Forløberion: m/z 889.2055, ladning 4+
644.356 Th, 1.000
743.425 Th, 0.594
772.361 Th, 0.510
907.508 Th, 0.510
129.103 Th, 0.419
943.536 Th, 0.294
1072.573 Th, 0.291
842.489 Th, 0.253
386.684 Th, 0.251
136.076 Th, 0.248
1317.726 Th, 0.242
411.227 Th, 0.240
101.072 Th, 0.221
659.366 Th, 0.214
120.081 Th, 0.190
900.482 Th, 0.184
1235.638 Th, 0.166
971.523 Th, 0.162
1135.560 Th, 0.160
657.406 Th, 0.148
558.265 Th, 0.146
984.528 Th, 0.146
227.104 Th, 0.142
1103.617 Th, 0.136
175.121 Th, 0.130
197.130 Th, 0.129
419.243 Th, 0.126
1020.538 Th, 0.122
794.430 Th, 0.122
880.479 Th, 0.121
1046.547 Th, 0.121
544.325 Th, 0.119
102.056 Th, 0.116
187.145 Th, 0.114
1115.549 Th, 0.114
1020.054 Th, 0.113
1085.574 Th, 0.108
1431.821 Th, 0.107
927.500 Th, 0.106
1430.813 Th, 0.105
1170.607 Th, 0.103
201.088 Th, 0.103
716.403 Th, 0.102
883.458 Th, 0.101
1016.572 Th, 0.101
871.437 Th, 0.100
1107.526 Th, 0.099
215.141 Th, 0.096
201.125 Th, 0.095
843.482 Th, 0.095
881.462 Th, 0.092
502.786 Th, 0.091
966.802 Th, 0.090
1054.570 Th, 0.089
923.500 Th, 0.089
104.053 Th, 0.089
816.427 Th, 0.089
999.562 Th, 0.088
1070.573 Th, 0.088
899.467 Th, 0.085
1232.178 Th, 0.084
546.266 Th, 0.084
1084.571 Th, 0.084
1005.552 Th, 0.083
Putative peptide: IEAQRDAMAEVATEADGIARDLNAAANELAAQVR (90%)
PTMs: none; Molecular formula: C146H245N47O54S; Precursor error: +9.5 ppm; Matched intensity: 19%; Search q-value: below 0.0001; From protein: Methyl-accepting chemotaxis protein (DVU_2738, Q727W6); Position in protein: 506-539; Order taken from the database: I1-E10, A12-T13, D16-D21, L22-A25, N27-E28, A30-V33
Peak identities: immonium Q = 101.07, immonium E = 102.06, immonium M = 104.05, y1 = 175.12, a2 = 215.14, y5 = 544.33, b10(2+) = 558.27, y6 = 657.41, y8-NH3 = 883.46, y8 = 900.48, y9 = 971.52, y19(2+) = 984.53, y20(2+) = 1020.05, y21(2+) = 1084.57, b21(2+) = 1107.53, y23(2+) = 1170.61

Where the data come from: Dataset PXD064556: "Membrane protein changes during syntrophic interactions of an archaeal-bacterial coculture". Species listed for the study: Nitratidesulfovibrio vulgaris str. Hildenborough and Methanococcus maripaludis S2. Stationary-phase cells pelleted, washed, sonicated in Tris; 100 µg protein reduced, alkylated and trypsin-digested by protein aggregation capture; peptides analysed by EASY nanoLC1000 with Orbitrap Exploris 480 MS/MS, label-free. Proteins were cut into peptides with trypsin. The instrument in this experiment was Orbitrap Exploris 480; ions were fragmented by HCD.